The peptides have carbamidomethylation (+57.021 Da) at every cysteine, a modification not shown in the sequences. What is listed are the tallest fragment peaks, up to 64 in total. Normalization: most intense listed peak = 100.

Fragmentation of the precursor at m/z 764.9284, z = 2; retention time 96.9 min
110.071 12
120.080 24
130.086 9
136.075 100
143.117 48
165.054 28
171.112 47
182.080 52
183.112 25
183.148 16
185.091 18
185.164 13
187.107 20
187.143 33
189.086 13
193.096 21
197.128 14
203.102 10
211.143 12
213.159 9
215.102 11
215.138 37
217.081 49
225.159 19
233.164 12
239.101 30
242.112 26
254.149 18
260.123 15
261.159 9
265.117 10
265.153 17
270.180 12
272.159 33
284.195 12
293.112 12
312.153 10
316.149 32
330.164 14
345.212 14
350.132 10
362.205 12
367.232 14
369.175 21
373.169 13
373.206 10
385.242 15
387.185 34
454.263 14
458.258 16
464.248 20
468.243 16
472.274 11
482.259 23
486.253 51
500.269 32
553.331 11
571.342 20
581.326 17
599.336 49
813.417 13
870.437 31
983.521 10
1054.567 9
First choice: TIFIAIGPDIAQNR
Chance of being right: 90%
Precursor error: +0.9 ppm
Bond coverage: 6 of 13
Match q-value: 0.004
Organism: Brugia malayi
Neutral mass: 1527.842 Da
Residues the ladder does not order: T1-I2, P8-R14
Ion assignments:
813.417 y7
870.437 y8
983.521 y9
1054.567 y10
215.138 b2
362.205 b3
197.128 b2-H2O
187.143 a2
120.080 imm F

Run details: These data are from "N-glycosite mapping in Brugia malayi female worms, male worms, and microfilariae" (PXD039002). Sample origin: Brugia malayi. Conditions of this sample: material: microfilariae; time: microfilariae; treatment: PNGase F deglycosylation in 18O water; extract: total tryptic peptides (no enrichment). Peptides were generated by digestion with trypsin. MS/MS on Q Exactive, fragmentation by HCD.